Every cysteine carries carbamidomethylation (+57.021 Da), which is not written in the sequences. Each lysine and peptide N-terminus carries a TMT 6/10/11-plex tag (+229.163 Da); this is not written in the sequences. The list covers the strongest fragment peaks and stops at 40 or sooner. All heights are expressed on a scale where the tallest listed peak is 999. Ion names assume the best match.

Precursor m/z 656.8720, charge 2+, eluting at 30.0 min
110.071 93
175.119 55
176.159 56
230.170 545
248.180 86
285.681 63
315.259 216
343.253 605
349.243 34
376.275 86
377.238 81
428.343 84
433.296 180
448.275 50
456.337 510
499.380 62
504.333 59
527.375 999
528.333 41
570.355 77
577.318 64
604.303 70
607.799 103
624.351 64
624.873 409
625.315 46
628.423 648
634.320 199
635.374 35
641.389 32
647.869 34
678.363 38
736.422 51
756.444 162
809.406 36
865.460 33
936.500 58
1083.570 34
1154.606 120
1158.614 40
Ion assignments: 230.170 = tag ion, 349.243 = a1, 376.275 = y1, 377.238 = b1, 433.296 = y2, 448.275 = b2, 504.333 = y3, 577.318 = b3, 635.374 = y4, 647.869 = p-H2O 2+, 678.363 = b4, 736.422 = y5, 809.406 = b5, 865.460 = y6, 936.500 = y7
Plausible peptides: {"FAETMAGK": "90%"}
Calculated monoisotopic mass: 1311.7263 Da
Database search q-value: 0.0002
Observed mass: 1311.729 Da
Residues whose order the peaks leave open: none

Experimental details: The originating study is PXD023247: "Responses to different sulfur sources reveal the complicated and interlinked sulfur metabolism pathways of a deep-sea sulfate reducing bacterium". The biological material was derived from Oceanidesulfovibrio marinus. Recorded for this sample: run type: fraction series; strain: CS1; material: cells. Cleavage enzyme: trypsin. Fragmentation by HCD; spectra measured on Q Exactive Plus.